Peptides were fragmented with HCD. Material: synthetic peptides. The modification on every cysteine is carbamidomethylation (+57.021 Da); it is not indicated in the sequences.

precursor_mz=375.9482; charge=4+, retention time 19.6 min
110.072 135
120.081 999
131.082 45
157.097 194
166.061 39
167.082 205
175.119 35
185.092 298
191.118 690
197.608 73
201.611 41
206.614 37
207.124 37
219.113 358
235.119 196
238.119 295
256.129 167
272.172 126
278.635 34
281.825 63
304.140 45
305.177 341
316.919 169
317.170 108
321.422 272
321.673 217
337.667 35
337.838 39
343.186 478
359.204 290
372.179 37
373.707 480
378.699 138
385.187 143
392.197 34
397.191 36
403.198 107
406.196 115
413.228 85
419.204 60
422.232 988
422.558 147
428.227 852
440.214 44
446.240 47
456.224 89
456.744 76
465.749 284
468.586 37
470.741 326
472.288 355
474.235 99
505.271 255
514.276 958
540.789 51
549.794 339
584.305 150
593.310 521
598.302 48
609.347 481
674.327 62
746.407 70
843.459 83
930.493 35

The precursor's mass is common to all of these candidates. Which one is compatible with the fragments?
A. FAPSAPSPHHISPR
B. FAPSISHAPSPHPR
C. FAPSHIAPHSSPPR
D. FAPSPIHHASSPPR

Option: A; peptide: FAPSAPSPHHISPR.

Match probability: 0.99
Identified fragments:
175.119	y1
272.172	y2
359.204	y3
472.288	y4
609.347	y5
305.177	y5(2+)
746.407	y6
373.707	y6(2+)
843.459	y7
422.232	y7(2+)
281.825	y7(3+)
930.493	y8
465.749	y8(2+)
514.276	y9(2+)
343.186	y9(3+)
549.794	y10(2+)
593.310	y11(2+)
428.227	y12(3+)
321.422	y12(4+)
219.113	b2
403.198	b4
474.235	b5
413.228	y7-18(2+)
456.744	y8-18(2+)
505.271	y9-18(2+)
540.789	y10-18(2+)
584.305	y11-18(2+)
385.187	b4-18
456.224	b5-18
191.118	a2
446.240	a5
157.097	internal-PS-28
167.082	internal-PS-18
185.092	internal-PS
207.124	internal-PH-28
235.119	internal-PH
238.119	internal-APS-18
256.129	internal-APS
372.179	internal-PHH
419.204	internal-PSPH
440.214	internal-PSAPS
110.072	Imm-H
120.081	Imm-F
321.673	y12(4+)+i